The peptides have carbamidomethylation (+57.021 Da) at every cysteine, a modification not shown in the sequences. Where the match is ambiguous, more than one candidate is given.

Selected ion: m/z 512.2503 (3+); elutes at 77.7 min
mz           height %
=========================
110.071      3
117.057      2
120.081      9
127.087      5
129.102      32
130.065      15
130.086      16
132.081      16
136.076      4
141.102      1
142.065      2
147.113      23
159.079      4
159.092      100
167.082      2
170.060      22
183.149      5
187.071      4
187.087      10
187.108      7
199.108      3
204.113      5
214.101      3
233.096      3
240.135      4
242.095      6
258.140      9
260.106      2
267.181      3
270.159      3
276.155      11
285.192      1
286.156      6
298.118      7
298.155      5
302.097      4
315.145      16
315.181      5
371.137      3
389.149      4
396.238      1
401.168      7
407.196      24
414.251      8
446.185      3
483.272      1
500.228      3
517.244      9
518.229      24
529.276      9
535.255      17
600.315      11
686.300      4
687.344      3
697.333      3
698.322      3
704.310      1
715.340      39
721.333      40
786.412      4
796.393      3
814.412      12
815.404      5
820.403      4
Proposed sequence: KWVDADVWQMEK
Conf.: high
Mods: none
Elemental formula: C70H103N17O20S
Share of listed intensity explained: 73%
Measured neutral mass: 1533.729 Da
Fragment annotation:
129.102 → y1-H2O
130.086 → y1-NH3
147.113 → y1
159.092 → W immonium
187.071 → int. DA
260.106 → int. QM
276.155 → y2
286.156 → int. WV
298.155 → b2-NH3
302.097 → int. DAD
315.145 → int. WQ
315.181 → b2
371.137 → int. QME-H2O
389.149 → int. QME
396.238 → b3-H2O
401.168 → int. VDAD
407.196 → y3
414.251 → b3
446.185 → int. WQM
517.244 → y4-H2O
518.229 → y4-NH3
529.276 → b4
535.255 → y4
600.315 → b5
686.300 → b11-NH3²⁺
687.344 → a6
697.333 → b6-H2O
704.310 → y5-NH3
715.340 → b6
721.333 → y5
786.412 → a7
796.393 → b7-H2O
814.412 → b7
820.403 → y6

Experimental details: The study profiles the whole proteomes of 7 Helicobacter pylori strains by LC-MS/MS. It searches the data against a non-redundant tryptic peptide database built from 52 sequenced H. pylori genomes, so that strains without a sequenced genome can also be analysed. Strains are clustered by proteome profile and compared with genome-based clustering, and phosphorylation sites are identified. The sample: organism: Helicobacter pylori. The proteins were cleaved with trypsin.